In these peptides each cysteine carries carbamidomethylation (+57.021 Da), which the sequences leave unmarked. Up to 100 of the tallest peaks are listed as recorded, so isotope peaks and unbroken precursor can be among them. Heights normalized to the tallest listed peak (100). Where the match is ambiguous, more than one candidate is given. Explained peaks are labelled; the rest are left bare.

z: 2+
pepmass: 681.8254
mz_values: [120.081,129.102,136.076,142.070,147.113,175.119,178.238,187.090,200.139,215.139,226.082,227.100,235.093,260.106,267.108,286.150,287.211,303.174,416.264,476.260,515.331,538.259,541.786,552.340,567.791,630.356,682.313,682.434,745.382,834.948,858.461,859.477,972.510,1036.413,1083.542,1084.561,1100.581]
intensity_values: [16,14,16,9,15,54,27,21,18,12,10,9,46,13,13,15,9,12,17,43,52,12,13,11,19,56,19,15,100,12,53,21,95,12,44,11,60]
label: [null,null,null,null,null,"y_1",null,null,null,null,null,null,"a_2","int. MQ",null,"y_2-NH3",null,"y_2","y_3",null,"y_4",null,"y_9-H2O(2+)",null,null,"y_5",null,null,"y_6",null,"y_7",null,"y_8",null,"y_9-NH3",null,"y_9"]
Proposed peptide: MMQNIDDVLQR
Estimated confidence: very likely
Elemental formula: C55H95N17O19S2
Intensity explained: 63%
Backbone bonds with an ion: 9 of 10
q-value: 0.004
Precursor neutral mass: 1361.636 Da
Specificity: one end was not made by the enzyme
Order not shown by the fragments: none

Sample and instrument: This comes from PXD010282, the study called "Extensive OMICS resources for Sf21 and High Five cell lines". The study covers Spodoptera frugiperda and Trichoplusia ni. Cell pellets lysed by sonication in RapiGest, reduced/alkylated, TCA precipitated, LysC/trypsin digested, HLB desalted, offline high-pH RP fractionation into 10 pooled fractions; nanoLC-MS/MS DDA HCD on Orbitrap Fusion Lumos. Experimental condition: strain: High Five; material: cells; extract: tryptic peptides, high pH reversed-phase prefractionated; method: MaxQuant Andromeda peak list, HCD FTMS. The sample was digested using trypsin. Fragment peaks have been charge-reduced to 1+ wherever their charge could be determined.